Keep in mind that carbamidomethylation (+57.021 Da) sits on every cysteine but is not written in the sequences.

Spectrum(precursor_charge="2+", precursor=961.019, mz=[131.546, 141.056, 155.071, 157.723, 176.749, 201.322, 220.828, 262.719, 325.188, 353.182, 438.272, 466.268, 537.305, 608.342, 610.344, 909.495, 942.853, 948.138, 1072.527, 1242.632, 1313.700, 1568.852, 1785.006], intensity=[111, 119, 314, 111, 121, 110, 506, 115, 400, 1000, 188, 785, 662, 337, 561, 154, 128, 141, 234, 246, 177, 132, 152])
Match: (pyro)-QAGLLAAAGLYALDHQVAR - 0.90
Mods: cyclisation to pyroglutamate on the N-terminus | Elemental formula: C86H137N25O25 | Calculated monoisotopic mass: 1920.0217 Da | Intensity explained: 65% | Bond coverage: 6 of 18 | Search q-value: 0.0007 | Measured neutral mass: 1920.023 Da
Interpreted peaks:
325.188 a4
353.182 b4
438.272 a5
466.268 b5
537.305 b6
608.342 b7
610.344 y5
909.495 y8
1313.700 y12
1568.852 y15

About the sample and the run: Protein cleavage by trypsin. Acquired on Orbitrap Fusion. Fragment peaks have been charge-reduced to 1+ wherever their charge could be determined.